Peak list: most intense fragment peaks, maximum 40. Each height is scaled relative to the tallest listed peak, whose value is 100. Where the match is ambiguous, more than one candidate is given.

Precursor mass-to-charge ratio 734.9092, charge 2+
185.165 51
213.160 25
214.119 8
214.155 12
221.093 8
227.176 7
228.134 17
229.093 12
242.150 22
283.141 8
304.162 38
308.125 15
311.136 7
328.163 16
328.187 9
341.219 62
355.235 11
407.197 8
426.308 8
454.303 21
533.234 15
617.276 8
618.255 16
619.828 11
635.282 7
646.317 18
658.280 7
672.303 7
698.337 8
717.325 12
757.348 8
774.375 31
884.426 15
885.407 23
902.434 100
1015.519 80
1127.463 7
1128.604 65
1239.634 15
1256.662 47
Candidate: IVQLIQQLNDER (99%)
PTMs: none
Molecular formula: C63H109N19O21
Mass error: -0.5 ppm
Backbone bonds with an ion: 8 of 11
Protein: Uncharacterized protein YMR124W (YMR124W, P39523)
Taxon: Saccharomyces cerevisiae
Neutral mass: 1467.804 Da
Fragment annotation:
185.165 51 a2
213.160 25 b2
214.119 8 ?
214.155 12 int. QL-CO
221.093 8 ?
227.176 7 int. LI
228.134 17 int. VQ
229.093 12 ?
242.150 22 int. QL
283.141 8 ?
304.162 38 y2
308.125 15 ?
311.136 7 ?
328.163 16 ?
328.187 9 ?
341.219 62 b3
355.235 11 int. QLI
407.197 8 ?
426.308 8 a4
454.303 21 b4
533.234 15 y4
617.276 8 ?
618.255 16 ?
619.828 11 y10-H2O++
635.282 7 ?
646.317 18 y5
658.280 7 ?
672.303 7 ?
698.337 8 ?
717.325 12 ?
757.348 8 y6-NH3
774.375 31 y6
884.426 15 y7-H2O
885.407 23 y7-NH3
902.434 100 y7
1015.519 80 y8
1127.463 7 ?
1128.604 65 y9
1239.634 15 y10-NH3
1256.662 47 y10

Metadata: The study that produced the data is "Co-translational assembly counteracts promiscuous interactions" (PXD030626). Sample: Saccharomyces cerevisiae. Conditions of this sample: material: affinity pull-down eluate. Cleavage enzyme: trypsin. Instrument used: Orbitrap Fusion Lumos. Fragment peaks have been charge-reduced to 1+ wherever their charge could be determined.